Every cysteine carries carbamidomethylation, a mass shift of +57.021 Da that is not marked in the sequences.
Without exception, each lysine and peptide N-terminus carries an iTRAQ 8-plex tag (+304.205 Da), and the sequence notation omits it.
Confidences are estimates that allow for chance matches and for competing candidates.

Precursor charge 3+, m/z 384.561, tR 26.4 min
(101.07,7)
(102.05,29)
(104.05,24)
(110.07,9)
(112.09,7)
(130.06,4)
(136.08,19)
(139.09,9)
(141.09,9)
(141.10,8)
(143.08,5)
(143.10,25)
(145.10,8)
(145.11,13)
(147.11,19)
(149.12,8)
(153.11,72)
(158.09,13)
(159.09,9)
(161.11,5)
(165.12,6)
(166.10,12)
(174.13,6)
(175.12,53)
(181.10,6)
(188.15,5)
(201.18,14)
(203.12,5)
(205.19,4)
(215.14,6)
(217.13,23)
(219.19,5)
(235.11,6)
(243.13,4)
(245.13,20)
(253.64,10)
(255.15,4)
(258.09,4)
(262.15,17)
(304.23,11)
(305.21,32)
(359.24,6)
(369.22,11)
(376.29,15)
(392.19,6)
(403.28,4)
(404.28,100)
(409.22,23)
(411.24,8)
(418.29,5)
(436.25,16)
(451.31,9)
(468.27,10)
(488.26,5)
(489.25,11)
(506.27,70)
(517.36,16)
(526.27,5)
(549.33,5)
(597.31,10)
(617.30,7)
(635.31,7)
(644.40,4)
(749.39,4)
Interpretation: VIEPFSR (confidence 99%)
Mods: only the fixed ones; Cleavages seen: 6 of 6; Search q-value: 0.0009
Interpreted peaks:
y1: 175.12
y2: 262.15
y3: 409.22
y4: 506.27
y4^2: 253.64
y5: 635.31
b1: 404.28
b2: 517.36
y1-17: 158.09
y2-17: 245.13
y3-17: 392.19
y4-18: 488.26
y4-17: 489.25
y5-18: 617.30
a1: 376.29
int(IE-28): 215.14
int(FS): 235.11
int(IE): 243.13
imm(E): 102.05
imm(R-17): 112.09

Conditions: Digested with trypsin. Instrument used: Q Exactive.